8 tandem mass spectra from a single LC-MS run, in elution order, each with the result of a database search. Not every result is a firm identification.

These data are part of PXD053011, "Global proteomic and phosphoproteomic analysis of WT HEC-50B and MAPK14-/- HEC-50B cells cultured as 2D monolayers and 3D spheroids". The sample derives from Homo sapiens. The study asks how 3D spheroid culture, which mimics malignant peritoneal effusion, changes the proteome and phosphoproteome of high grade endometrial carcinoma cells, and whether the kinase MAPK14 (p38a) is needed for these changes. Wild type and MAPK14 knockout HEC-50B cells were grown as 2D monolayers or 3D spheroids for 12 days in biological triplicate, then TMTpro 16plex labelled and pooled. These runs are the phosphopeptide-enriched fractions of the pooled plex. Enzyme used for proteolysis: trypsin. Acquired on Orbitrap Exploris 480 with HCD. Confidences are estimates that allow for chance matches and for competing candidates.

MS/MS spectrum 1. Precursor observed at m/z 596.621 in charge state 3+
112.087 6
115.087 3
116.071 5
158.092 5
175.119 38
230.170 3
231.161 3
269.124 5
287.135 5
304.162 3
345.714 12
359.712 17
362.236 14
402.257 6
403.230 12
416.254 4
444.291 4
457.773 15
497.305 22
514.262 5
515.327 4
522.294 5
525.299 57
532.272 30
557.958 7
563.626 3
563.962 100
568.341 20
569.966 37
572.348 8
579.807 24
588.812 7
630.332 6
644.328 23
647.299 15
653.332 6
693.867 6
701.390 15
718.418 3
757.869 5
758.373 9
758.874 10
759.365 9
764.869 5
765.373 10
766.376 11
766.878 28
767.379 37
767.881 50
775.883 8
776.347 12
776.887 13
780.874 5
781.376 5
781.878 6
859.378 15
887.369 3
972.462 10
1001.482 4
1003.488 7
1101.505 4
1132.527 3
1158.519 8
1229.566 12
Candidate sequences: {"[TMTpro]-RAGELT[Phospho]EDEVER": "near certain"}
Mods: a TMTpro tag on the N-terminus and phosphorylation on T6
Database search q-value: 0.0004
From protein: Small ribosomal subunit protein uS13 (RPS18, P62269)
Species: Homo sapiens
Neutral mass: 1786.841 Da
Order not fixed by the main ion series: A2-E4
Ion assignments:
| m/z | ion |
|---|---|
| 175.119 | y1 |
| 304.162 | y2 |
| 403.230 | y3 |
| 532.272 | y4 |
| 647.299 | y5 |
| 776.347 | y6 |
| 231.161 | b1^2+ |
| 718.418 | b4 |
| 359.712 | b4^2+ |
| 416.254 | b5^2+ |
| 158.092 | y1-17 |
| 287.135 | y2-17 |
| 514.262 | y4-18 |
| 859.378 | y7-98 |
| 972.462 | y8-98 |
| 1101.505 | y9-98 |
| 1158.519 | y10-98 |
| 1229.566 | y11-98 |
| 515.327 | b2-17 |
| 572.348 | b3-17 |
| 701.390 | b4-17 |
| 457.773 | b6-98^2+ |
| 522.294 | b7-98^2+ |
| 579.807 | b8-98^2+ |
| 644.328 | b9-98^2+ |
| 693.867 | b10-98^2+ |
| 563.962 | p-98^3+ |
| 112.087 | Imm-R-17 |

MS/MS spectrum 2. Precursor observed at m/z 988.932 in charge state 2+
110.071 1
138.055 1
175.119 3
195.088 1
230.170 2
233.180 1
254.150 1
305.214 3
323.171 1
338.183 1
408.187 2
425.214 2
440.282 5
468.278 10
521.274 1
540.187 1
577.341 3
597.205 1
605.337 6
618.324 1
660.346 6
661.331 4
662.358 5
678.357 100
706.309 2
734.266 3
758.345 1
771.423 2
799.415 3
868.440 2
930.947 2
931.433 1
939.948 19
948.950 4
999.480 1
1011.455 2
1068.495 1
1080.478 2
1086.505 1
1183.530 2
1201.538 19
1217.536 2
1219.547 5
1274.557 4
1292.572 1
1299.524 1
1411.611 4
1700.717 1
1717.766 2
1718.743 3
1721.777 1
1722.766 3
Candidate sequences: {"[TMTpro]-YHGHS[Phospho]MSDPGVSYR": "near certain"}
Mods: a TMTpro tag on the N-terminus and phosphorylation on S5
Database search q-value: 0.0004
Neutral mass: 1975.849 Da
Order not fixed by the main ion series: M6-D8, P9-V11
Ion assignments:
| m/z | ion |
|---|---|
| 175.119 | y1 |
| 338.183 | y2 |
| 425.214 | y3 |
| 678.357 | y6 |
| 1011.455 | y9 |
| 468.278 | b1 |
| 605.337 | b2 |
| 662.358 | b3 |
| 799.415 | b4 |
| 1299.524 | b8 |
| 408.187 | y3-17 |
| 660.346 | y6-18 |
| 661.331 | y6-17 |
| 1080.478 | y10-98 |
| 1217.536 | y11-98 |
| 1274.557 | y12-98 |
| 1411.611 | y13-98 |
| 706.309 | y13-98^2+ |
| 868.440 | b5-98 |
| 999.480 | b6-98 |
| 1086.505 | b7-98 |
| 1201.538 | b8-98 |
| 440.282 | a1 |
| 577.341 | a2 |
| 771.423 | a4 |
| 939.948 | p-98^2+ |
| 195.088 | HG internal |
| 254.150 | PGV internal |
| 110.071 | Imm-H |
| 305.214 | whole tag |

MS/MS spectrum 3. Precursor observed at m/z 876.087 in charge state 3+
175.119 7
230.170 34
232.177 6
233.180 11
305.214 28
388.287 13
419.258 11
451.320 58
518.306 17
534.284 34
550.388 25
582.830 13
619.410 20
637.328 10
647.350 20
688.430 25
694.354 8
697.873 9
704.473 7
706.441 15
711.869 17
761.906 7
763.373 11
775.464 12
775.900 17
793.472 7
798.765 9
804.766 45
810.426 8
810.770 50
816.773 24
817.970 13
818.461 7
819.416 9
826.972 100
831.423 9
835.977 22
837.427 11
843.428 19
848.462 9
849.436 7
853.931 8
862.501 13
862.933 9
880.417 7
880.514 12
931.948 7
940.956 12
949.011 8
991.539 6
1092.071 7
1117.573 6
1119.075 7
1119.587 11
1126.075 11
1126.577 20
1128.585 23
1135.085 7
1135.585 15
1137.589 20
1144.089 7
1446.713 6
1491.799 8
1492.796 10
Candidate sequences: {"[TMTpro]-NDK[TMTpro]S[Phospho]EEEQSSSS[Phospho]VK[TMTpro]": "very likely", "[TMTpro]-NDK[TMTpro]S[Phospho]EEEQSSS[Phospho]SVK[TMTpro]": "long shot"}
The site of the modification is ambiguous.
Mods: a TMTpro tag on the N-terminus, a TMTpro tag on K3, phosphorylation on S4, phosphorylation on S12 and a TMTpro tag on K14
From protein: Heterogeneous nuclear ribonucleoproteins C1/C2 (HNRNPC, P07910)
Species: Homo sapiens
Neutral mass: 2625.239 Da
Order not fixed by the main ion series: K3-S12
Ion assignments for the leading candidate:
| m/z | ion |
|---|---|
| 451.320 | y1 |
| 550.388 | y2 |
| 419.258 | b1 |
| 534.284 | b2 |
| 619.410 | y3-98 |
| 706.441 | y4-98 |
| 793.472 | y5-98 |
| 880.514 | y6-98 |
| 1137.589 | y8-98 |
| 518.306 | b4-98^2+ |
| 582.830 | b5-98^2+ |
| 647.350 | b6-98^2+ |
| 711.869 | b7-98^2+ |
| 775.900 | b8-98^2+ |
| 819.416 | b9-98^2+ |
| 862.933 | b10-98^2+ |
| 843.428 | p-98^3+ |
| 305.214 | whole tag |

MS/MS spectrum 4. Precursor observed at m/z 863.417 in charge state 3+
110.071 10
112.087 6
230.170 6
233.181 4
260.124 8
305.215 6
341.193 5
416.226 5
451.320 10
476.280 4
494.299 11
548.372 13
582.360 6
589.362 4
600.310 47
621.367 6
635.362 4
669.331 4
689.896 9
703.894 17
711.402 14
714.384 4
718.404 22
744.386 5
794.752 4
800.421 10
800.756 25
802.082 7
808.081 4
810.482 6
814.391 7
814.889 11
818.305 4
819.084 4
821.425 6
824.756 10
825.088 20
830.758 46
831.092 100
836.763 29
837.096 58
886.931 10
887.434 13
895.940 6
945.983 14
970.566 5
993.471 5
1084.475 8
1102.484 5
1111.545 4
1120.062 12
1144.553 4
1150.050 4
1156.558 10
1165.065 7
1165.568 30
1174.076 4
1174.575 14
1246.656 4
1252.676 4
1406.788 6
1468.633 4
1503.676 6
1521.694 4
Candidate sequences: {"[TMTpro]-GNLELRPGGAHPGTC[Carbamidomethyl]S[Phospho]PSRPGS": "very likely"}
Mods: a TMTpro tag on the N-terminus, carbamidomethylation on C15 and phosphorylation on S16
From protein: CDK5 regulatory subunit-associated protein 2 (CDK5RAP2, Q96SN8)
Species: Homo sapiens
Neutral mass: 2587.229 Da
Order not fixed by the main ion series: G1-N2, L5-R6, P7-A10, P12-S16, P17-S18, P20-S22
Ion assignments:
| m/z | ion |
|---|---|
| 260.124 | y3 |
| 416.226 | y4 |
| 600.310 | y6 |
| 476.280 | b2 |
| 589.362 | b3 |
| 718.404 | b4 |
| 494.299 | b6^2+ |
| 635.362 | b10^2+ |
| 1406.788 | b11 |
| 703.894 | b11^2+ |
| 1165.065 | b19^2+ |
| 669.331 | y7-98 |
| 1084.475 | y11-98 |
| 1503.676 | y16-98 |
| 886.931 | y18-98^2+ |
| 970.566 | b6-17 |
| 945.983 | b16-98^2+ |
| 1156.558 | b19-17^2+ |
| 830.758 | p-98^3+ |
| 341.193 | PSR internal |
| 110.071 | Imm-H |
| 112.087 | Imm-R-17 |
| 305.215 | whole tag |
| 831.092 | p-98^3+ iso1 |
| 887.434 | y18-98^2+ iso1 |

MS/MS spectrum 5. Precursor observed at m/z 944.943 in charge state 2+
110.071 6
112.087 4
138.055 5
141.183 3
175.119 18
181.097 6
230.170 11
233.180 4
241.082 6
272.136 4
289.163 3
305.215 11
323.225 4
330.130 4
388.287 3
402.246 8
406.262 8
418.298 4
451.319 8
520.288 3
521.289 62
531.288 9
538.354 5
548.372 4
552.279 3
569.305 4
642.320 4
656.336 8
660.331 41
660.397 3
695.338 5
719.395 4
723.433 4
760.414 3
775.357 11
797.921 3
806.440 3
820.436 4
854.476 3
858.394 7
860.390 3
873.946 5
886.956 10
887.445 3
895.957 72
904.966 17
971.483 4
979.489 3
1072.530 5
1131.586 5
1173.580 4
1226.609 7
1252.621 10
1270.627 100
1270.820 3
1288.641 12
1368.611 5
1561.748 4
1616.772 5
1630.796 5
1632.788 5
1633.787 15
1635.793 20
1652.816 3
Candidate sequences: {"[TMTpro]-TDPTTLT[Phospho]DEEINR": "near certain"}
Mods: a TMTpro tag on the N-terminus and phosphorylation on T7
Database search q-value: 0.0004
From protein: C-1-tetrahydrofolate synthase, cytoplasmic (MTHFD1, P11586)
Species: Homo sapiens
Neutral mass: 1887.871 Da
Order not fixed by the main ion series: P3-T4, L6-T7
Ion assignments:
| m/z | ion |
|---|---|
| 175.119 | y1 |
| 289.163 | y2 |
| 402.246 | y3 |
| 531.288 | y4 |
| 660.331 | y5 |
| 775.357 | y6 |
| 1368.611 | y11 |
| 406.262 | b1 |
| 521.289 | b2 |
| 719.395 | b4 |
| 820.436 | b5 |
| 272.136 | y2-17 |
| 642.320 | y5-18 |
| 858.394 | y7-98 |
| 971.483 | y8-98 |
| 1072.530 | y9-98 |
| 1173.580 | y10-98 |
| 1270.627 | y11-98 |
| 1131.586 | b8-98 |
| 895.957 | p-98^2+ |
| 112.087 | Imm-R-17 |
| 305.215 | whole tag |

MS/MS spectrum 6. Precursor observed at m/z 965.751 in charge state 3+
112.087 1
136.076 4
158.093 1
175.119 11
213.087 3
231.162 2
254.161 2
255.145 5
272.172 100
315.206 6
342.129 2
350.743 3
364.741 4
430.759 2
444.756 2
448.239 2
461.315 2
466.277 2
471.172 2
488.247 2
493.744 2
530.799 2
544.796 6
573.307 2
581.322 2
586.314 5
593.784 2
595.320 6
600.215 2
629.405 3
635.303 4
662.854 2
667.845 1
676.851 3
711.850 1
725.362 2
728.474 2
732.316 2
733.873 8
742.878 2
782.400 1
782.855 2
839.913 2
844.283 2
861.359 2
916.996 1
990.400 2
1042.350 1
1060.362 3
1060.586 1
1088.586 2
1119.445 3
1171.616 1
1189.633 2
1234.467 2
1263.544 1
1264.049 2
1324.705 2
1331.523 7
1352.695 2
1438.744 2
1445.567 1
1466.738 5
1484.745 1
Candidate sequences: {"[TMTpro]-RVS[Phospho]VC[Carbamidomethyl]AETYNPDEEEEDTDPR": "near certain"}
Mods: a TMTpro tag on the N-terminus, phosphorylation on S3 and carbamidomethylation on C5
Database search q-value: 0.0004
From protein: cAMP-dependent protein kinase type II-alpha regulatory subunit (PRKAR2A, P13861)
Species: Homo sapiens
Neutral mass: 2894.231 Da
Order not fixed by the main ion series: V2-C5, A6-E7, T8-Y9, E16-D17, T18-D19
Ion assignments:
| m/z | ion |
|---|---|
| 175.119 | y1 |
| 272.172 | y2 |
| 488.247 | y4 |
| 732.316 | y6 |
| 861.359 | y7 |
| 990.400 | y8 |
| 1119.445 | y9 |
| 1234.467 | y10 |
| 1331.523 | y11 |
| 1445.567 | y12 |
| 461.315 | b1 |
| 231.162 | b1^2+ |
| 493.744 | b5^2+ |
| 593.784 | b7^2+ |
| 782.855 | b10^2+ |
| 158.093 | y1-17 |
| 254.161 | y2-18 |
| 255.145 | y2-17 |
| 629.405 | b3-98 |
| 315.206 | b3-98^2+ |
| 728.474 | b4-98 |
| 364.741 | b4-98^2+ |
| 444.756 | b5-98^2+ |
| 1088.586 | b7-98 |
| 544.796 | b7-98^2+ |
| 1189.633 | b8-98 |
| 595.320 | b8-98^2+ |
| 635.303 | b8-18^2+ |
| 1352.695 | b9-98 |
| 676.851 | b9-98^2+ |
| 1466.738 | b10-98 |
| 733.873 | b10-98^2+ |
| 782.400 | b11-98^2+ |
| 839.913 | b12-98^2+ |
| 1263.544 | b19-98^2+ |
| 213.087 | PD internal |
| 342.129 | PDE internal |
| 471.172 | PDEE internal |
| 600.215 | PDEEE internal |
| 112.087 | Imm-R-17 |
| 136.076 | Imm-Y |
| 1264.049 | b19-98^2+ iso1 |

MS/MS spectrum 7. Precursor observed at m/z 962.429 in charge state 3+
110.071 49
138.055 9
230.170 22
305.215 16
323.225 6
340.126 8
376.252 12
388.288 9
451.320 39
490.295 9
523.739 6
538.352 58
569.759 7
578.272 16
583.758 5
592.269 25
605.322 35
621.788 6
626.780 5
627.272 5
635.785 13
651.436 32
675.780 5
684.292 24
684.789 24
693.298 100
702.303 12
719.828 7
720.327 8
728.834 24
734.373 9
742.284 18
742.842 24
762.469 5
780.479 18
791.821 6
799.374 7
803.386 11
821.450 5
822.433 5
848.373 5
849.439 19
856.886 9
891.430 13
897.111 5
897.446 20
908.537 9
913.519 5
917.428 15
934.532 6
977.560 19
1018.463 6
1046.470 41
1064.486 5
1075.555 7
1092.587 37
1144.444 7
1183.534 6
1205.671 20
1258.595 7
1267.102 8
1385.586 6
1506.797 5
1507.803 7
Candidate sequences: {"[TMTpro]-ANDES[Phospho]NEHSDVIDS[Phospho]QELSK[TMTpro]": "near certain"}
Mods: a TMTpro tag on the N-terminus, phosphorylation on S5, phosphorylation on S14 and a TMTpro tag on K19
From protein: Osteopontin (SPP1, P10451)
Species: Homo sapiens
Neutral mass: 2884.265 Da
Order not fixed by the main ion series: E4-E7, H8-D10, I12-S14
Ion assignments:
| m/z | ion |
|---|---|
| 451.320 | y1 |
| 538.352 | y2 |
| 651.436 | y3 |
| 780.479 | y4 |
| 908.537 | y5 |
| 376.252 | b1 |
| 490.295 | b2 |
| 605.322 | b3 |
| 1144.444 | b7 |
| 742.284 | b10^2+ |
| 791.821 | b11^2+ |
| 762.469 | y4-18 |
| 977.560 | y6-98 |
| 1092.587 | y7-98 |
| 1205.671 | y8-98 |
| 1506.797 | y11-98 |
| 822.433 | y12-98^2+ |
| 803.386 | b5-98 |
| 917.428 | b6-98 |
| 1046.470 | b7-98 |
| 1183.534 | b8-98 |
| 592.269 | b8-98^2+ |
| 635.785 | b9-98^2+ |
| 1385.586 | b10-98 |
| 693.298 | b10-98^2+ |
| 799.374 | b12-98^2+ |
| 856.886 | b13-98^2+ |
| 340.126 | HSD internal |
| 110.071 | Imm-H |
| 305.215 | whole tag |
| 1507.803 | y11-98 iso1 |

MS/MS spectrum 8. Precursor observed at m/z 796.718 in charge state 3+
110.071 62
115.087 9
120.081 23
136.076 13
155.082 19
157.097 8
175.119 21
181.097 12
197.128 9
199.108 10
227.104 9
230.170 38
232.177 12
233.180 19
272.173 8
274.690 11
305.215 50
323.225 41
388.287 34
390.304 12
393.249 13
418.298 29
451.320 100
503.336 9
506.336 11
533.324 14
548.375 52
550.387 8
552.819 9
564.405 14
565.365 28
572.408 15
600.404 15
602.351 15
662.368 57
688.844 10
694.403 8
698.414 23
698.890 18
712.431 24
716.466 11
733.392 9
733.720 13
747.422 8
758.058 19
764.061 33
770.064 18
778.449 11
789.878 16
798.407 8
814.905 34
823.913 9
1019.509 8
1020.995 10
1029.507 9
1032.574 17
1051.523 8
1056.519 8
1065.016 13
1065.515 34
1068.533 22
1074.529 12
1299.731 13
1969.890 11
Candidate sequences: {"[TMTpro]-IEDLRSEC[Carbamidomethyl]S[Phospho]SDFGGK[TMTpro]": "toss-up", "[TMTpro]-IEDLRS[Phospho]EC[Carbamidomethyl]SSDFGGK[TMTpro]": "toss-up", "[TMTpro]-IEDLRSEC[Carbamidomethyl]SS[Phospho]DFGGK[TMTpro]": "long shot"}
The site of the modification is ambiguous.
From protein: GTPase-activating protein and VPS9 domain-containing protein 1 (GAPVD1, Q14C86)
Species: Homo sapiens
Neutral mass: 2387.132 Da
Ion assignments for the leading candidate:
| m/z | ion |
|---|---|
| 451.320 | y1 |
| 565.365 | y3 |
| 712.431 | y4 |
| 418.298 | b1 |
| 662.368 | b3 |
| 814.905 | y12-98^2+ |
| 688.844 | b9-98^2+ |
| 789.878 | b11-98^2+ |
| 390.304 | a1 |
| 764.061 | p-98^3+ |
| 120.081 | Imm-F |
| 305.215 | whole tag |